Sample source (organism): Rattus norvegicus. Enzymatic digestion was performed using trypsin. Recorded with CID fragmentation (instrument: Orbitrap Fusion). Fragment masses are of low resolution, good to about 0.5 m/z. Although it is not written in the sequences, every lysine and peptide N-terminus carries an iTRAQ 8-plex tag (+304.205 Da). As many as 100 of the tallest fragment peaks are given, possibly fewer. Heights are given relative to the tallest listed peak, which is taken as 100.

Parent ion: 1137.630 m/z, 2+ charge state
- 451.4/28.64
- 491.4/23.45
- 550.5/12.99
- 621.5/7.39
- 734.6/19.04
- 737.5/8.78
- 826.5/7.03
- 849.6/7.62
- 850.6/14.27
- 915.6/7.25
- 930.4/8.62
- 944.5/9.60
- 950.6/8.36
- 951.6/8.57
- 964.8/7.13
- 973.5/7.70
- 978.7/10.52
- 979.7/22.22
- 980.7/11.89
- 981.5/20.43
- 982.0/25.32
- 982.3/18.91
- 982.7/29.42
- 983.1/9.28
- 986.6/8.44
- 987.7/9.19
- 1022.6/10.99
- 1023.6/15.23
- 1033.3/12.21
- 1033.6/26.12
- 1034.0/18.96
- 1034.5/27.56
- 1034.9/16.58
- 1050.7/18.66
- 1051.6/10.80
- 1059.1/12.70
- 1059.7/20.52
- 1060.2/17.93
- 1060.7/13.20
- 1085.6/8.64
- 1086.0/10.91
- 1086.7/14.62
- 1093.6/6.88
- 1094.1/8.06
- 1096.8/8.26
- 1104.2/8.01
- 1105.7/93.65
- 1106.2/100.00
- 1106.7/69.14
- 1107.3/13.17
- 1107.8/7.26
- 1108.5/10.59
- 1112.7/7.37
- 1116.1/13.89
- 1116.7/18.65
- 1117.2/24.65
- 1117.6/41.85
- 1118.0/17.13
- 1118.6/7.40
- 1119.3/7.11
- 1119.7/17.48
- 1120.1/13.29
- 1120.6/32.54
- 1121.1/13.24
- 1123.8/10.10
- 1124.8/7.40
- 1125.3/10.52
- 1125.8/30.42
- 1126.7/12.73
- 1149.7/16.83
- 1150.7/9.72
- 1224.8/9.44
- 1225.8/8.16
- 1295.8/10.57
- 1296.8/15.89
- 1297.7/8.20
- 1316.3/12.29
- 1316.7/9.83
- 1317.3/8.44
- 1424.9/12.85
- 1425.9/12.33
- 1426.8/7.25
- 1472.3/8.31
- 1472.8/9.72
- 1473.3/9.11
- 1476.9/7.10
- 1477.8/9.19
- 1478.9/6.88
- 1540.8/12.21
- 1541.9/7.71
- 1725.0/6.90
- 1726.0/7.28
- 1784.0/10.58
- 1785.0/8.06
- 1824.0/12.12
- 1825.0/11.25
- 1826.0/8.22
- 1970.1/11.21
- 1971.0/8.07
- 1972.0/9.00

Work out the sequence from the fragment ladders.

The 2+ precursor at m/z 1137.630 corresponds to a neutral mass of 2273.245 Da.

y series (read from the C-terminus; start 19.018, water plus a proton):
y1 451.4: +432.4 = K(+304.21)
y2 550.5: +99.1 = V
y3 621.5: +71.0 = A
y4 734.6: +113.1 = L/I
y5 849.6: +115.0 = D
y6 978.7: +129.1 = E
y7 1125.8: +147.1 = F
y8 1224.8: +99.0 = V
y9 1295.8: +71.0 = A
y10 1424.9: +129.1 = E
y(n) 1784.0: +359.1 = a stretch that the mass alone does not identify
Difference between MH+ and the last y ion: 490.3 = a gap, perhaps W, or A + D, or E + G, or S + V, after taking off the terminal +304.21

Series: b; read from: N-terminus; start: a proton (1.007):
b(n) 491.4: +490.4 = a gap, perhaps W, or A + D, or E + G, or S + V, after taking off the terminal +304.21
b(n) 737.5: +246.1 = a gap, perhaps D + M, or F + V, or M(+15.99) + V
b(n) 850.6: +113.1 = L/I
b(n) 979.7: +129.1 = E
b(n) 1050.7: +71.0 = A
b(n) 1149.7: +99.0 = V
b(n) 1296.8: +147.1 = F
b(n) 1540.8: +244.0 = a gap, perhaps D + E, or F + P, or L/I + M, or M(+15.99) + P
b(n) 1725.0: +184.2 = a gap, perhaps A + L/I, or P + S
b(n) 1824.0: +99.0 = V
What remains between the final b ion and the whole peptide (MH+, less water)? 432.2 = K(+304.21)

Together the steps give <gap 490.4><gap 246.1>LEAVFEDLAVK, with each open stretch written as its mass. Leu and Ile weigh the same, so both are written L.

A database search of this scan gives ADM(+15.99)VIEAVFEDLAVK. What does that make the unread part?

(+304.21)-AD weighs 490.269, for the gap of 490.4.
M(+15.99)V weighs 246.104, for the gap of 246.1.
Total: 2273.244 Da calculated, 2273.245 Da from the precursor.

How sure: 99%
Marked peaks:
1125.8,y_7
451.4,y_1
491.4,b_2
979.7,b_6
734.6,y_4
1050.7,b_7
1149.7,b_8
1296.8,b_9
850.6,b_5
550.5,y_2
1424.9,y_10
1126.7,y_7 isotope
1540.8,b_11
1824.0,b_14
980.7,b_6 isotope
1825.0,b_14 isotope
1051.6,b_7 isotope
1784.0,y_13
1295.8,y_9
978.7,y_6
1150.7,b_8 isotope
1224.8,y_8
737.5,b_4
951.6,a_6
1297.7,b_9 isotope
1225.8,y_8 isotope
1785.0,y_13 isotope
1541.9,b_11 isotope
849.6,y_5
621.5,y_3
1726.0,b_13 isotope
1725.0,b_13